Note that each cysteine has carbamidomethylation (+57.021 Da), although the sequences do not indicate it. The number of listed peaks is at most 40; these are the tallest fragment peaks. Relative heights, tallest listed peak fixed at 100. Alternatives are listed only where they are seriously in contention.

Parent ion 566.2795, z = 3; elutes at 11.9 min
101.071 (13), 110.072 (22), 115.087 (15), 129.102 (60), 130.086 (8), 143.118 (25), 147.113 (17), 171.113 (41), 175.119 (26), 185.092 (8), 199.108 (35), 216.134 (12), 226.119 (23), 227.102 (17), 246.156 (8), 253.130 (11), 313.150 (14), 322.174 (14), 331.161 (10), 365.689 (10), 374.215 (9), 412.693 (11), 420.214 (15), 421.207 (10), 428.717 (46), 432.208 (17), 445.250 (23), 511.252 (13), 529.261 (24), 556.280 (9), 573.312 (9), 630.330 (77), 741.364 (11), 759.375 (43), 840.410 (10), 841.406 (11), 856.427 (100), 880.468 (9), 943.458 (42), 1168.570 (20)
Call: PTSKDPQSPEGQAQAR [firm]
Mass error: -0.6 ppm; Bond coverage: 11 of 15; Protein match: Paralemmin-3 (PALM3, A6NDB9); Location: 65-80; Precursor neutral mass: 1695.817 Da; Stretches of unproven order: P1-T2, S3-D5, P6-Q7
Peak annotations: immonium Q (101.071) | a2 (171.113) | y1 (175.119) | SP internal (185.092) | b2 (199.108) | SK internal (216.134) | PQ internal (226.119) | PE internal (227.102) | y2 (246.156) | PQS internal (313.150) | SKD internal (331.161) | y3 (374.215) | b8-NH3++ (412.693) | b8++ (421.207) | y8++ (428.717) | TSKD internal (432.208) | y4 (445.250) | b5-H2O (511.252) | b5 (529.261) | y5-NH3 (556.280) | y5 (573.312) | y6 (630.330) | y7-H2O (741.364) | y7 (759.375) | b8 (841.406) | y8 (856.427) | y9 (943.458) | y11 (1168.570)

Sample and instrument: Taxon: Homo sapiens. Frag. method: HCD.